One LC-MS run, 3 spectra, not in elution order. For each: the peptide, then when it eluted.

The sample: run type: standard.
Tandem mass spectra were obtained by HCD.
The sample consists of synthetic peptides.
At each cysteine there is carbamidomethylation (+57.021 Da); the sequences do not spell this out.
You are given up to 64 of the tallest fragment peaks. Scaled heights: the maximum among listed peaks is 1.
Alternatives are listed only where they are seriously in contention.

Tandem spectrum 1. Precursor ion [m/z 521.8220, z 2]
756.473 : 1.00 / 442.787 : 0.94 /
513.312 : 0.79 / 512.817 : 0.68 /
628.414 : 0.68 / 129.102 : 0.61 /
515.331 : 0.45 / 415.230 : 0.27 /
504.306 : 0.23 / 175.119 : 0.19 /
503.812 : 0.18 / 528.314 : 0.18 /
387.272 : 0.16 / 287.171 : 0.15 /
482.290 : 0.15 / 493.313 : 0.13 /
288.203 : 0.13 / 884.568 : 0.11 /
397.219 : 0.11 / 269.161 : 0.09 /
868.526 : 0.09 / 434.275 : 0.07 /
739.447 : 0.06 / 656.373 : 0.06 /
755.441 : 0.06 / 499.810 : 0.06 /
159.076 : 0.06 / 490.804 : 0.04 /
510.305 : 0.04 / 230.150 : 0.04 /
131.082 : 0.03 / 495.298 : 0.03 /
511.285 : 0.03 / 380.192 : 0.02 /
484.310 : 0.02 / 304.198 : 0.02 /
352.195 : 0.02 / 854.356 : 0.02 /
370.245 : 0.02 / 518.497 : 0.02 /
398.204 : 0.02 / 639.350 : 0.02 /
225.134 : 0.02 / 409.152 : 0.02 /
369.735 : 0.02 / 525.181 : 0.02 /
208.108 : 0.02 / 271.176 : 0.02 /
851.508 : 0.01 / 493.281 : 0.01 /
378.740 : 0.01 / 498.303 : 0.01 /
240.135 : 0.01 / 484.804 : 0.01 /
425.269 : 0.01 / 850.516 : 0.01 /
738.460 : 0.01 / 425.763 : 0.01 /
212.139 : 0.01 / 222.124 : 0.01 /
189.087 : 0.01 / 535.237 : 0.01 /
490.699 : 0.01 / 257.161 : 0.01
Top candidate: GTKQLQVLR (99%)
Explained peaks: 131.082 a2+ | 159.076 b2+ | 175.119 y1+ | 212.139 int(TK-H2O) | 230.150 int(TK) | 257.161 int(KQ) | 269.161 b3-H2O+ | 271.176 y2-NH3+ | 287.171 b3+ | 288.203 y2+ | 370.245 y3-NH3+ | 378.740 y6++ | 387.272 y3+ | 397.219 b4-H2O+ | 398.204 b4-NH3+ | 415.230 b4+ | 425.763 b8-H2O++ | 434.275 y7-NH3++ | 442.787 y7++ | 484.310 y8-H2O++ | 493.313 y8++ | 498.303 y4-NH3+ | 510.305 b5-H2O+ | 511.285 b5-NH3+ | 512.817 precursor-H2O++ | 513.312 precursor-NH3++ | 515.331 y4+ | 528.314 b5+ | 628.414 y5+ | 639.350 b6-NH3+ | 656.373 b6+ | 739.447 y6-NH3+ | 755.441 b7+ | 756.473 y6+ | 850.516 b8-H2O+ | 868.526 b8+ | 884.568 y7+
Recorded at 21.9 min

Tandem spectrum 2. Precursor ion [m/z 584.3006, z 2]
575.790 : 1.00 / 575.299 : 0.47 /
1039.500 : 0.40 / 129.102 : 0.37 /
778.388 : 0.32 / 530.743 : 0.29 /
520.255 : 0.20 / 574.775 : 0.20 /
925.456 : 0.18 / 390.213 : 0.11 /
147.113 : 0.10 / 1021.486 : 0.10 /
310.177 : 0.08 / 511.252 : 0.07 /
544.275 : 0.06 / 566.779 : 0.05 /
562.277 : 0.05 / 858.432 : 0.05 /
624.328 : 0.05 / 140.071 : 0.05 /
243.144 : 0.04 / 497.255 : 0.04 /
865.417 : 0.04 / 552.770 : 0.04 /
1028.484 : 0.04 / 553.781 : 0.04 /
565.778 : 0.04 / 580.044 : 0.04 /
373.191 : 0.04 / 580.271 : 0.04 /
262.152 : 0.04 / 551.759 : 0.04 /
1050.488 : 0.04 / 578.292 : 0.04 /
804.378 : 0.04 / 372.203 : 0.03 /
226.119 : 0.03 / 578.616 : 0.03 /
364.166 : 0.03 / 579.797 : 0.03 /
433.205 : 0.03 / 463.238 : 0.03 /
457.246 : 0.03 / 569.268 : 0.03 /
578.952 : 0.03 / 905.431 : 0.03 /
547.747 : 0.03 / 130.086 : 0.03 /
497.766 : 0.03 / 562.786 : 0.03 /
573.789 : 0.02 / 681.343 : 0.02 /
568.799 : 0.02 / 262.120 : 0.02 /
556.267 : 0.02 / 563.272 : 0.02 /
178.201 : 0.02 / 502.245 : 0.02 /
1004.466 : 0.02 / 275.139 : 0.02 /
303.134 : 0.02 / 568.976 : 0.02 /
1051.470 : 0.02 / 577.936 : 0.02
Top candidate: KNFPHSFYK (99%)
Explained peaks: 129.102 y1-H2O+ | 130.086 y1-NH3+ | 147.113 y1+ | 226.119 b2-NH3+ | 243.144 b2+ | 262.120 int(NF) | 310.177 y2+ | 372.203 b3-H2O+ | 373.191 b3-NH3+ | 390.213 b3+ | 457.246 y3+ | 463.238 y7++ | 502.245 b8-H2O++ | 511.252 b8++ | 520.255 y8++ | 544.275 y4+ | 575.299 precursor-H2O++ | 575.790 precursor-NH3++ | 624.328 b5+ | 681.343 y5+ | 778.388 y6+ | 858.432 b7+ | 925.456 y7+ | 1004.466 b8-NH3+ | 1021.486 b8+ | 1039.500 y8+
Recorded at 20.2 min

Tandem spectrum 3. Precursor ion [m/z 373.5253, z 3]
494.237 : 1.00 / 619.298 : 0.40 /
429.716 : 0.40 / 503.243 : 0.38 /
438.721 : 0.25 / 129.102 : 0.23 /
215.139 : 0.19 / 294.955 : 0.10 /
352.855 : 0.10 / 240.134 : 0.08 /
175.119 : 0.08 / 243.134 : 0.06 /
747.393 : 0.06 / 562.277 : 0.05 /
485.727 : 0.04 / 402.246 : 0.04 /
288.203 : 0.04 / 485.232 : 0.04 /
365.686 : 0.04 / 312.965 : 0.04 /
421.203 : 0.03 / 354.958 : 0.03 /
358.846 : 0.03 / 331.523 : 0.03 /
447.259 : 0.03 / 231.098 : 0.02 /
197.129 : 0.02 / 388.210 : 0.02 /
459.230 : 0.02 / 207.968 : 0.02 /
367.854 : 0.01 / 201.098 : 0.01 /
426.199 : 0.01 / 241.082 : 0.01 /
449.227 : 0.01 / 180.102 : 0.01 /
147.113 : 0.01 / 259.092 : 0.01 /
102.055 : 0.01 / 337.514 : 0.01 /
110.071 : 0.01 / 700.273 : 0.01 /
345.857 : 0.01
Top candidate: LEEKGCNIR (99%)
Explained peaks: 102.055 immonium E | 175.119 y1+ | 215.139 a2+ | 231.098 int(EE-CO) | 241.082 int(EE-H2O) | 243.134 b2+ | 259.092 int(EE) | 288.203 y2+ | 365.686 y6-NH3++ | 367.854 precursor-NH3+++ | 402.246 y3+ | 429.716 y7-H2O++ | 438.721 y7++ | 494.237 y8-H2O++ | 503.243 y8++ | 562.277 y4+ | 619.298 y5+ | 747.393 y6+
Recorded at 14.0 min